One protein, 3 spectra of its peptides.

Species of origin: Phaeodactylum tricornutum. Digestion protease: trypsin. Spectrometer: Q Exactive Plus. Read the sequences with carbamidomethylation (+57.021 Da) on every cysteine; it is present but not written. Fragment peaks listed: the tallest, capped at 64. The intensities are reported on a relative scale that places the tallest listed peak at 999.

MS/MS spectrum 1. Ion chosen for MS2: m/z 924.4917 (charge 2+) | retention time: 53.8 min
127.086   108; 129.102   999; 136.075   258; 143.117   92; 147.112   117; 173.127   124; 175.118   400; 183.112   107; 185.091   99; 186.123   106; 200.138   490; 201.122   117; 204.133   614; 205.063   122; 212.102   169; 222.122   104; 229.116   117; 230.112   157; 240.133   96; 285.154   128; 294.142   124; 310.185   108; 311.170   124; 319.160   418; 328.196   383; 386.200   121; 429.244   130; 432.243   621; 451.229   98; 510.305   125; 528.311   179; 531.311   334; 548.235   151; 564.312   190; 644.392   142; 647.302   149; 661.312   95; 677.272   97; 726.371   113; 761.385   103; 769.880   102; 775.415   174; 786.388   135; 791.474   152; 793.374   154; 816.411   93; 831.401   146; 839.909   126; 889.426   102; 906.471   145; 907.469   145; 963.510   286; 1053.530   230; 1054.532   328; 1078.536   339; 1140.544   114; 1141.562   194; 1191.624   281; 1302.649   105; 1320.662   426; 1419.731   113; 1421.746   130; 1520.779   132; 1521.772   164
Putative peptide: AKQTVEIDGDFLVLDGK
Confidence: secure, 99%
Ion assignments:
- y(1), 147.112
- y(2), 204.133
- y(3), 319.160
- y(4), 432.243
- y(5), 531.311
- y(6), 644.392
- y(9), 963.510
- y(10), 1078.536
- y(11), 1191.624
- y(12), 1320.662
- y(13), 1419.731
- y(14), 1520.779
- b(2), 200.138
- b(3), 328.196
- b(4), 429.244
- b(5), 528.311
- y(1)-H2O, 129.102
- y(2)-H2O, 186.123
- y(12)-H2O, 1302.649
- y(15)-NH3^2, 816.411
- b(2)-NH3, 183.112
- b(3)-H2O, 310.185
- b(3)-NH3, 311.170
- b(5)-H2O, 510.305
- int TV-CO, 173.127
- int TV, 201.122
- int QT-H2O, 212.102
- int VE, 229.116
- int QT, 230.112
- y(14) iso1, 1521.772

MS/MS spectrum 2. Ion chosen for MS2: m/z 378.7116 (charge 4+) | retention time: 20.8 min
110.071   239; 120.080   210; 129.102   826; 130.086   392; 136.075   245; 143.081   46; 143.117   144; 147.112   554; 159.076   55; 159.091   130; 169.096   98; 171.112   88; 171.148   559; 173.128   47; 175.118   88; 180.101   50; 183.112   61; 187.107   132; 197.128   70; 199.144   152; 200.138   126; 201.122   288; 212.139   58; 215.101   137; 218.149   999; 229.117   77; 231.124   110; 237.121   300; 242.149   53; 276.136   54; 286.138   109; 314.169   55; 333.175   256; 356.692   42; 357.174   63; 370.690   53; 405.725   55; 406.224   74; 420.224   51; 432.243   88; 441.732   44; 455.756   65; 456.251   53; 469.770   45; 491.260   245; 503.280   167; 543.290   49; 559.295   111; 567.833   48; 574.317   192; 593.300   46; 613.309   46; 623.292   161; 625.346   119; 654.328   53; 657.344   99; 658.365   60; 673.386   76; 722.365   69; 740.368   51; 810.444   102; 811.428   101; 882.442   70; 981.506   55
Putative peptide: VVDLM(ox)KHVAAVDAK
Confidence: secure, 99%
Ion assignments:
- y(1), 147.112
- y(2), 218.149
- y(3), 333.175
- y(4), 432.243
- y(5), 503.280
- y(6), 574.317
- y(7), 673.386
- y(8), 810.444
- y(8)^2, 405.725
- y(9)^2, 469.770
- y(10)^2, 543.290
- y(12)^2, 657.344
- b(2), 199.144
- b(3), 314.169
- b(7)^2, 420.224
- y(1)-H2O, 129.102
- y(1)-NH3, 130.086
- y(2)-H2O, 200.138
- y(2)-NH3, 201.122
- y(12)-CH4SO^2, 625.346
- a(2), 171.148
- int AA, 143.081
- int VA-CO, 143.117
- int VA, 171.112
- int VD-CO, 187.107
- int VD, 215.101
- int DL, 229.117
- int VAA, 242.149
- int M(ox)K, 276.136
- int AVD, 286.138
- int AAVD, 357.174
- imm. H, 110.071

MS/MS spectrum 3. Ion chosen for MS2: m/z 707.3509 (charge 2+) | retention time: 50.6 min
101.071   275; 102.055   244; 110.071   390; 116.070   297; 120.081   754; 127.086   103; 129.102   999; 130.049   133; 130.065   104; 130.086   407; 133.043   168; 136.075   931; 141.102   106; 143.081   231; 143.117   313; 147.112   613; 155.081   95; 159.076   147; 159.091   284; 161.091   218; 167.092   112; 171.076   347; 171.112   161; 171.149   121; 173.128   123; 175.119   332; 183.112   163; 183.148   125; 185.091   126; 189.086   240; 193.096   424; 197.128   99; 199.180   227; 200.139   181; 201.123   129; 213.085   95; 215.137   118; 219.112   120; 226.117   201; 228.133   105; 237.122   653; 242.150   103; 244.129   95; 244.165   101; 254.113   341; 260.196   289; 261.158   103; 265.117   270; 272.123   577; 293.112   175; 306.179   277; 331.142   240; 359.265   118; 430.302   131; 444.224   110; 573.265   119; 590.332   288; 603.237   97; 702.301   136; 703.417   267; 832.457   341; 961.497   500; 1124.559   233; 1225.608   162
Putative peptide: STTYEEICAVIK
Confidence: secure, 99%
Ion assignments:
- y(1), 147.112
- y(2), 260.196
- y(3), 359.265
- y(4), 430.302
- y(5), 590.332
- y(6), 703.417
- y(7), 832.457
- y(8), 961.497
- y(9), 1124.559
- y(10), 1225.608
- b(2), 189.086
- y(1)-H2O, 129.102
- y(1)-NH3, 130.086
- b(2)-H2O, 171.076
- b(3)-H2O, 272.123
- a(2), 161.091
- int CAV, 331.142
- int ICAV, 444.224
- imm. E, 102.055
- imm. C(cam), 133.043
- imm. Y, 136.075

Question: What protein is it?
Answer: Glyceraldehyde-3-phosphate dehydrogenase (GapC1, Q9M7R4).

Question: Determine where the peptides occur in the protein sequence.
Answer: AKQTVEIDGDFLVLDGK (94-110), STTYEEICAVIK (291-302), VVDLMKHVAAVDAK (363-376).

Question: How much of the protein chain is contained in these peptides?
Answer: They cover 11% of the protein, 43 of its 379 residues.